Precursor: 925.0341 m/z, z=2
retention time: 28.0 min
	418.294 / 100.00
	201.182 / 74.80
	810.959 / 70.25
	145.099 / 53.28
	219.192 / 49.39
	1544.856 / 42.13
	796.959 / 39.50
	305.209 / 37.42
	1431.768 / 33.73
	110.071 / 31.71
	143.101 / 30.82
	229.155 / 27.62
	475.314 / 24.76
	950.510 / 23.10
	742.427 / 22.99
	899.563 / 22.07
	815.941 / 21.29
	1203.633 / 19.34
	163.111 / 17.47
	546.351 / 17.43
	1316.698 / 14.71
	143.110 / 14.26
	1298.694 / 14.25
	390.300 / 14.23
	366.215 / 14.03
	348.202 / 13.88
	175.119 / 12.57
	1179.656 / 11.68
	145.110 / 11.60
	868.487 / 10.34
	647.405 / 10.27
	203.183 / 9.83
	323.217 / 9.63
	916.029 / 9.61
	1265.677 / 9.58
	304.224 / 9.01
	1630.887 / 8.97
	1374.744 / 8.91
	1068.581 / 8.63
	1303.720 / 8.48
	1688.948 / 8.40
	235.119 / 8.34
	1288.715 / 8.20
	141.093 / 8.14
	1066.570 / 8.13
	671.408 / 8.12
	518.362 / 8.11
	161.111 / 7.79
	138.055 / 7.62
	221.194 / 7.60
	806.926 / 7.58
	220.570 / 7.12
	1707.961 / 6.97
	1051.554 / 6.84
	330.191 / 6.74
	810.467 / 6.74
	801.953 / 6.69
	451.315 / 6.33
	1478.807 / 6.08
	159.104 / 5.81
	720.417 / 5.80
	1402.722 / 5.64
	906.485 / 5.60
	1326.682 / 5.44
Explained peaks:
- y2 +PL, 229.155
- y3 +H, 366.215
- y5 +TK[iTRAQ8plex], 899.563
- y9, 1303.720
- y10 +A, 1374.744
- y11 +G, 1431.768
- b1 +[iTRAQ8plex]-I, 418.294
- b2 +G, 475.314
- b3 +A, 546.351
- b4 +T, 647.405
- b7 +STD, 950.510
- b8 +T, 1051.554
- b9++ +K[iTRAQ8plex], 742.427
- b10++ +H, 810.959
- y3-H2O, 348.202
- b10-H2O++, 801.953
- a1, 390.300
- a3, 518.362
- precursor-H2O++, 916.029
- internal TK[iTRAQ8plex]H, 671.408
- immonium H, 110.071
- tag ion, 305.209
Proposed sequence: [iTRAQ8plex]-IGATSTDTK[iTRAQ8plex]HPL
Probability: 99%
Could also be: n/a
Molecular formula: C67[13C]14H137N21[15N]2O25; Share of listed intensity explained: 45%; Species: Penaeus vannamei; Specificity: one end was not made by the enzyme

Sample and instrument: Organism(s): Penaeus vannamei. Conditions of this sample: material: hepatopancreas; treatment: white spot syndrome virus infection; time: 12 h post infection. Digestion protease: trypsin. The spectra were recorded on Q Exactive HF.